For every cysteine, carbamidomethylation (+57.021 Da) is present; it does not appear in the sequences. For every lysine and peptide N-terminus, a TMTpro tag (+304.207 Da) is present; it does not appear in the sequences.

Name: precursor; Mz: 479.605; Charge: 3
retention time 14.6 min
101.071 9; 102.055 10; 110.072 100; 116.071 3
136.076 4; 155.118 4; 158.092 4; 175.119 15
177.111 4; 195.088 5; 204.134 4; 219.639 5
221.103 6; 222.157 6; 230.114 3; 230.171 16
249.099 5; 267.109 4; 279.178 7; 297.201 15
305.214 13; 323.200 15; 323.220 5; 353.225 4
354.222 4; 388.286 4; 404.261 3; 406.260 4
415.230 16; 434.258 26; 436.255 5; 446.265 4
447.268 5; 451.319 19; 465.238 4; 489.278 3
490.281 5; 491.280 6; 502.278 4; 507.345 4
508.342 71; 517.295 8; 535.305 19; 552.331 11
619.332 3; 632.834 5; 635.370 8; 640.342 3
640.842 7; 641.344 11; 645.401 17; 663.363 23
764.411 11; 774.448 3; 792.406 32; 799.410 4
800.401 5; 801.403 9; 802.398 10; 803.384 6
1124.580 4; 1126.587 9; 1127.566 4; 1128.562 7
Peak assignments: 451.319 [y1] | 508.342 [y2] | 645.401 [y3] | 323.200 [y3++] | 774.448 [y4] | 502.278 [y6++] | 434.258 [b1] | 535.305 [b2] | 663.363 [b3] | 792.406 [b4] | 465.238 [b5++] | 517.295 [b2-H2O] | 406.260 [a1] | 635.370 [a3] | 764.411 [a4] | 195.088 [int(HG)] | 230.114 [int(TQ)] | 249.099 [int(EH-H2O)] | 267.109 [int(EH)] | 101.071 [imm. Q] | 102.055 [imm. E] | 110.072 [imm. H] | 305.214 [cleaved tag]
Leading candidate: ETQEHGK - 0.99
Modified residues: only the fixed ones
Molecular formula: C49[13C]14H103N13[15N]4O20
Calculated mass: 1435.7916 Da
Share of listed intensity explained: 61%

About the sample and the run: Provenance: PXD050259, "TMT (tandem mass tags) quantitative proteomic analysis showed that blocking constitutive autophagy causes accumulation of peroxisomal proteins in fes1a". The biological source of the sample is Arabidopsis thaliana. Recorded for this sample: material: seedlings; medium: MS solid medium. Digestion enzyme: trypsin. The instrument was Q Exactive HF, and the fragmentation method was HCD.